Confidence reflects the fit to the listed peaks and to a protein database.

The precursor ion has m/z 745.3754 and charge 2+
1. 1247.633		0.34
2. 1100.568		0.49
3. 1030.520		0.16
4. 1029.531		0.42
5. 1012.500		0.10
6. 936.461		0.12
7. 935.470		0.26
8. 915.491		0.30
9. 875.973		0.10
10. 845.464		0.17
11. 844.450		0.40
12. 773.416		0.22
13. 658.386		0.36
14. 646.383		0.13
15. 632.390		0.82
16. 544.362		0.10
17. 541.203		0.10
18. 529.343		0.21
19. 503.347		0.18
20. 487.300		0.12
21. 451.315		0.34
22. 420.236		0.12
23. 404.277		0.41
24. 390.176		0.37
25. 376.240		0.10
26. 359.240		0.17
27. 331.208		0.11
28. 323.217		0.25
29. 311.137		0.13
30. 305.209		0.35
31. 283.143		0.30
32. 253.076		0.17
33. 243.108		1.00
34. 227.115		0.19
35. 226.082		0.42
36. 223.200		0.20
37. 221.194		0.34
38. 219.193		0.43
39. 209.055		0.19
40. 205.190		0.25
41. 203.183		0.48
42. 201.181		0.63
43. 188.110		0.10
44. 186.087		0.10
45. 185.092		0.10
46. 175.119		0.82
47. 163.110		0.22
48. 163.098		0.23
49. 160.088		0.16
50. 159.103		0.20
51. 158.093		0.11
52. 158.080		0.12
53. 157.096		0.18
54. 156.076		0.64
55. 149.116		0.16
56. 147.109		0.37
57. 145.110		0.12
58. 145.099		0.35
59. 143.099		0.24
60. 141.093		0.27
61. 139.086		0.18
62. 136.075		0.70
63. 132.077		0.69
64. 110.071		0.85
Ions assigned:
175.12: y1
359.24: y3
529.34: y5
658.39: y6
773.42: y7
844.45: y8
915.49: y9
1029.53: y10
1100.57: y11
1247.63: y12
243.11: b2
390.18: b3
158.09: y1-NH3
1012.50: y10-NH3
226.08: b2-NH3
Top hit: NQFANAADEAVAIR
ID confidence: 99%
Chemical formula: C63H100N20O22 | Mass error: +2.8 ppm | Cleavages seen: 10 of 13 | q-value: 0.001 | Residues whose order the peaks leave open: N1-Q2, A10-V11, A12-I13

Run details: Taxon: Penaeus vannamei. Conditions of this sample: material: hepatopancreas; treatment: white spot syndrome virus infection; time: 12 h post infection. The peptides result from digestion with trypsin. Recorded on Q Exactive HF.